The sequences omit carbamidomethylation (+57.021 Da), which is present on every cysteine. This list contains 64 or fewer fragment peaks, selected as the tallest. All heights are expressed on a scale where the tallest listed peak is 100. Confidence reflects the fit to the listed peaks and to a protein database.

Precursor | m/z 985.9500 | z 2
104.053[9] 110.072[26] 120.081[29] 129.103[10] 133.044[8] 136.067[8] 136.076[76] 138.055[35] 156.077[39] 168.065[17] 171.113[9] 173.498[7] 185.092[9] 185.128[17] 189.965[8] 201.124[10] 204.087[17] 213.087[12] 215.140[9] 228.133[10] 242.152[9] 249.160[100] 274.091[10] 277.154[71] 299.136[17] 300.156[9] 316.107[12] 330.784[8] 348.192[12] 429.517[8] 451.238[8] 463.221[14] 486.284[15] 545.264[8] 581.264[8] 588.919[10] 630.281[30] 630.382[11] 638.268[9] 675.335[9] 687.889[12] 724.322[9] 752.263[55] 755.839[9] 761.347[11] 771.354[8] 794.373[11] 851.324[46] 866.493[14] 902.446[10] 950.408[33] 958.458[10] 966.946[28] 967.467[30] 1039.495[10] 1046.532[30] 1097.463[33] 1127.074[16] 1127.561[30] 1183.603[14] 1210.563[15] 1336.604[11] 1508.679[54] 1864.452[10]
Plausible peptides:
#1 YLADPSNLFVVSSDFCH (confidence 99%)
Molecular formula: C89H127N21O28S | Precursor mass error: -1.3 ppm | Intensity explained: 57% | Bond coverage: 10 of 16 | Protein: Protein MEMO1 (MEMO1, Q9Y316) | Taxon: Homo sapiens | Residues whose order the peaks leave open: Y1-L2, P5-N7, S12-F15
Identified fragments: 249.160 a2 | 136.076 imm. Y | 277.154 b2 | 752.263 y6 | 1508.679 y13 | 851.324 y7 | 156.077 y1 | 950.408 y8 | 1097.463 y9 | 120.081 imm. F | 110.072 imm. H | 299.136 internal PSN | 185.128 internal LA | 1210.563 y10 | 463.221 b4 | 348.192 b3 | 316.107 y2 | 213.087 internal DP | 761.347 b7 | 228.133 internal NL | 185.092 internal PS | 300.156 internal LAD | 133.044 imm. C(cam)

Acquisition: The sample was obtained from Homo sapiens. Recorded for this sample: material: formalin-fixed paraffin-embedded tumor tissue; clinical group: diffuse large B-cell lymphoma; mixed: patient tumor and super-SILAC cell line standard; extract: tryptic peptides, strong anion exchange fractionation. The fragments were produced by HCD.